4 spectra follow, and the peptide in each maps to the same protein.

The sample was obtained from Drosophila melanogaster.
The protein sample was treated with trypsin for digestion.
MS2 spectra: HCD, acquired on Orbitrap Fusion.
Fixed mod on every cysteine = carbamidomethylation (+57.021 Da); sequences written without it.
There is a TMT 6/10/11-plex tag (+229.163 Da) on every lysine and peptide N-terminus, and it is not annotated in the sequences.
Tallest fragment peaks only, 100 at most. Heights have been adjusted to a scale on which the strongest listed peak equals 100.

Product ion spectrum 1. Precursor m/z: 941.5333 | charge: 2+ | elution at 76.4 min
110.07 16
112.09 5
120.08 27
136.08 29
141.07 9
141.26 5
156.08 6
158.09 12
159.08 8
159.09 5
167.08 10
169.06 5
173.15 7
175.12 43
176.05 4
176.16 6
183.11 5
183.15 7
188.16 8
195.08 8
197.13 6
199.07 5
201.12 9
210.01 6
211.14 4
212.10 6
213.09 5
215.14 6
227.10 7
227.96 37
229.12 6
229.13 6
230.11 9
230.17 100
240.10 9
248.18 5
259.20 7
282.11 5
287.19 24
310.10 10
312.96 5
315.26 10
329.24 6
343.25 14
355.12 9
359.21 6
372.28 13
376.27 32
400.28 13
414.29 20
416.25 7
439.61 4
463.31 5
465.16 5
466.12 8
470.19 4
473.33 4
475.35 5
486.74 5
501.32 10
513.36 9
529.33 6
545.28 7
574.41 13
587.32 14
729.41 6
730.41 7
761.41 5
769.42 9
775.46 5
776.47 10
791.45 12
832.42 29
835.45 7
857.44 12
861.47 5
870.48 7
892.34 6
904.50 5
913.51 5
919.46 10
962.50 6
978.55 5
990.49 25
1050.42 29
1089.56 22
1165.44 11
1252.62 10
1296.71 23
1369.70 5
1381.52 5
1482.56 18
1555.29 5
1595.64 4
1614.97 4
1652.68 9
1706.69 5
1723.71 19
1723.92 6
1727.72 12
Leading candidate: LAVYDSLDSDVVK
ID confidence: 99%
Peak annotations: 376.27 -> y1; 475.35 -> y2; 574.41 -> y3; 776.47 -> y5; 1369.70 -> y10; 343.25 -> b1; 414.29 -> b2; 513.36 -> b3; 791.45 -> b5; 761.41 -> y12-H2O(2+); 315.26 -> a1; 136.08 -> imm(Y); 230.17 -> whole tag

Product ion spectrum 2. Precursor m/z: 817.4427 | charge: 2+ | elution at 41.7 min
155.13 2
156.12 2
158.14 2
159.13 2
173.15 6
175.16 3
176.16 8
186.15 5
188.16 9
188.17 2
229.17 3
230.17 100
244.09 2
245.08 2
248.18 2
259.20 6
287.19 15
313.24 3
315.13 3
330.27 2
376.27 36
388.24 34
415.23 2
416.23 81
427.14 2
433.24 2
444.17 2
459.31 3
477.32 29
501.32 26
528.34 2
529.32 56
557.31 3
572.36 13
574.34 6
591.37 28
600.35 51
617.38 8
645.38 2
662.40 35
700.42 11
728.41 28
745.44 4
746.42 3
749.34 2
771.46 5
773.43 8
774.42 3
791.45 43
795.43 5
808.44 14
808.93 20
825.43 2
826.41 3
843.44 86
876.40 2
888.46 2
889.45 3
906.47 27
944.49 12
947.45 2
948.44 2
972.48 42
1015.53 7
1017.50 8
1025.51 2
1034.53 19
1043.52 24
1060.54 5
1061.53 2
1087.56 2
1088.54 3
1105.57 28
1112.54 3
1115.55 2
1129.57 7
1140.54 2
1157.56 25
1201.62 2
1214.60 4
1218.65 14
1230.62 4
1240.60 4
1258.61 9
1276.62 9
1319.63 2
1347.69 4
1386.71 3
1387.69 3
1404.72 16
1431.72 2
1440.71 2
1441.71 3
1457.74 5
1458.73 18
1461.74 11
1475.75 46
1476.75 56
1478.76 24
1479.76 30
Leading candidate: GELAQDEANTK
ID confidence: 99%
Peak annotations: 376.27 -> y1; 477.32 -> y2; 591.37 -> y3; 662.40 -> y4; 791.45 -> y5; 906.47 -> y6; 1034.53 -> y7; 1105.57 -> y8; 1218.65 -> y9; 1347.69 -> y10; 287.19 -> b1; 416.23 -> b2; 529.32 -> b3; 600.35 -> b4; 728.41 -> b5; 843.44 -> b6; 972.48 -> b7; 1043.52 -> b8; 1157.56 -> b9; 1258.61 -> b10; 459.31 -> y2-H2O; 574.34 -> y3-NH3; 645.38 -> y4-NH3; 773.43 -> y5-H2O; 774.42 -> y5-NH3; 888.46 -> y6-H2O; 889.45 -> y6-NH3; 1017.50 -> y7-NH3; 1087.56 -> y8-H2O; 1088.54 -> y8-NH3; 1201.62 -> y9-NH3; 825.43 -> b6-H2O; 826.41 -> b6-NH3; 1025.51 -> b8-H2O; 1140.54 -> b9-NH3; 1240.60 -> b10-H2O; 259.20 -> a1; 388.24 -> a2; 501.32 -> a3; 572.36 -> a4; 700.42 -> a5; 944.49 -> a7; 1015.53 -> a8; 1129.57 -> a9; 1230.62 -> a10; 808.44 -> p-H2O(2+); 808.93 -> p-NH3(2+); 244.09 -> int QD; 245.08 -> int DE; 315.13 -> int AQD; 444.17 -> int AQDE; 230.17 -> whole tag

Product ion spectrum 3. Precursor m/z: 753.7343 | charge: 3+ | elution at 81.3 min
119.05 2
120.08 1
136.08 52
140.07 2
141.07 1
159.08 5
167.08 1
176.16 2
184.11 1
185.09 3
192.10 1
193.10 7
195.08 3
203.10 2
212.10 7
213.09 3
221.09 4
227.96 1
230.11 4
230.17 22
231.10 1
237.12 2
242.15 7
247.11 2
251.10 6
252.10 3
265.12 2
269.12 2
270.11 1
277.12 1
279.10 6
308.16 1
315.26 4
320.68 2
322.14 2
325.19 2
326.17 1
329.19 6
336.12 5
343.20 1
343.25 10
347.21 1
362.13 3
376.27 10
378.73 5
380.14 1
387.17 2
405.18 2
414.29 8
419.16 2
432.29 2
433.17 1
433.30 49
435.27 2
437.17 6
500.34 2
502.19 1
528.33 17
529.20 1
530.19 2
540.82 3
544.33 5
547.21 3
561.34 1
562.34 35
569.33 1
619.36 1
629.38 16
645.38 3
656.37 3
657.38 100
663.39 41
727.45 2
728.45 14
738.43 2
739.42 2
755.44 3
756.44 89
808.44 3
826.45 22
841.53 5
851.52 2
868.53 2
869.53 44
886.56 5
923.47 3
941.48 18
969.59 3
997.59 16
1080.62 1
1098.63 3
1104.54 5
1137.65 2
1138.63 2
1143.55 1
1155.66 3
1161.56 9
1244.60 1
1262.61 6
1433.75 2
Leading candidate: IANEVLQTGYDYTEGK
ID confidence: 99%
Peak annotations: 376.27 -> y1; 433.30 -> y2; 562.34 -> y3; 663.39 -> y4; 826.45 -> y5; 941.48 -> y6; 1104.54 -> y7; 1161.56 -> y8; 1262.61 -> y9; 343.25 -> b1; 414.29 -> b2; 528.33 -> b3; 657.38 -> b4; 756.44 -> b5; 869.53 -> b6; 997.59 -> b7; 1098.63 -> b8; 1155.66 -> b9; 1433.75 -> b11; 544.33 -> y3-H2O; 645.38 -> y4-H2O; 808.44 -> y5-H2O; 1143.55 -> y8-H2O; 1244.60 -> y9-H2O; 738.43 -> b5-H2O; 739.42 -> b5-NH3; 851.52 -> b6-H2O; 1080.62 -> b8-H2O; 1137.65 -> b9-H2O; 1138.63 -> b9-NH3; 315.26 -> a1; 500.34 -> a3; 629.38 -> a4; 728.45 -> a5; 841.53 -> a6; 969.59 -> a7; 141.07 -> int TG-H2O; 159.08 -> int TG; 193.10 -> int GY-CO; 203.10 -> int TE-CO; 212.10 -> int QT-H2O; 213.09 -> int TE-H2O; 221.09 -> int GY; 230.11 -> int QT; 231.10 -> int TE; 237.12 -> int YT-CO; 242.15 -> int LQ; 247.11 -> int YT-H2O; 251.10 -> int YD-CO; 265.12 -> int YT; 279.10 -> int YD; 322.14 -> int TGY; 325.19 -> int LQT-H2O; 336.12 -> int GYD; 343.20 -> int LQT; 362.13 -> int DYT-H2O; 380.14 -> int DYT; 437.17 -> int TGYD; 136.08 -> imm(Y); 230.17 -> whole tag

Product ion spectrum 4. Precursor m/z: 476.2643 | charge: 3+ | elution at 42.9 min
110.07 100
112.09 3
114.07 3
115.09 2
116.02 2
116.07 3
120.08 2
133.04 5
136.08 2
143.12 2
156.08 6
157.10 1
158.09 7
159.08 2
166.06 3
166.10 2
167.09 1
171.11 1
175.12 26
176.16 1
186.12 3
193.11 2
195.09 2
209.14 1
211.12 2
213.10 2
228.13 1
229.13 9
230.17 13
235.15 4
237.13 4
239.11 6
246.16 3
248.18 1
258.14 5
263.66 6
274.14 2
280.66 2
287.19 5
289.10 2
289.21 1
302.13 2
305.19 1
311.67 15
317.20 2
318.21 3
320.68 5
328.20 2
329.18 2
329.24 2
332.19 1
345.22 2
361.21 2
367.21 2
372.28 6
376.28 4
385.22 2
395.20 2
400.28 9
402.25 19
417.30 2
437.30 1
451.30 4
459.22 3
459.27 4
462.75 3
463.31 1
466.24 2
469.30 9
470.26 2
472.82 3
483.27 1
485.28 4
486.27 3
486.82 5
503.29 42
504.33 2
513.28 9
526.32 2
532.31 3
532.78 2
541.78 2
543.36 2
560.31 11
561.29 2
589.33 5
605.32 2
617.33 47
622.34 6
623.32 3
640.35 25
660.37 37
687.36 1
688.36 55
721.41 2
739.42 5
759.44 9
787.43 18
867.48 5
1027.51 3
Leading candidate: GLCGAVHTGVAR
ID confidence: 99%
Peak annotations: 175.12 -> y1; 246.16 -> y2; 345.22 -> y3; 402.25 -> y4; 503.29 -> y5; 640.35 -> y6; 320.68 -> y6(2+); 739.42 -> y7; 867.48 -> y9; 1027.51 -> y10; 287.19 -> b1; 400.28 -> b2; 560.31 -> b3; 617.33 -> b4; 688.36 -> b5; 787.43 -> b6; 462.75 -> b7(2+); 513.28 -> b8(2+); 541.78 -> b9(2+); 158.09 -> y1-NH3; 229.13 -> y2-NH3; 328.20 -> y3-NH3; 385.22 -> y4-NH3; 485.28 -> y5-H2O; 486.27 -> y5-NH3; 622.34 -> y6-H2O; 623.32 -> y6-NH3; 311.67 -> y6-H2O(2+); 721.41 -> y7-H2O; 361.21 -> y7-H2O(2+); 532.78 -> b9-H2O(2+); 372.28 -> a2; 532.31 -> a3; 589.33 -> a4; 660.37 -> a5; 759.44 -> a6; 470.26 -> p-H2O(3+); 143.12 -> int AV-CO; 157.10 -> int GV; 159.08 -> int TG; 171.11 -> int AV; 209.14 -> int VH-CO; 211.12 -> int HT-CO; 228.13 -> int GAV; 237.13 -> int VH; 239.11 -> int HT; 258.14 -> int TGV; 289.10 -> int CGA; 329.18 -> int TGVA; 395.20 -> int VHTG; 110.07 -> imm(H); 112.09 -> imm(R-NH3); 133.04 -> imm(C(cam)); 230.17 -> whole tag

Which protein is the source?
ATP synthase subunit gamma, mitochondrial (ATPsyngamma, O01666).

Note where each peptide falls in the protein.
GLCGAVHTGVAR (103-114), GELAQDEANTK (118-128), IANEVLQTGYDYTEGK (168-183), LAVYDSLDSDVVK (214-226).

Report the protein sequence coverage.
The peptides include 52 of the 297 residues of the protein (18%).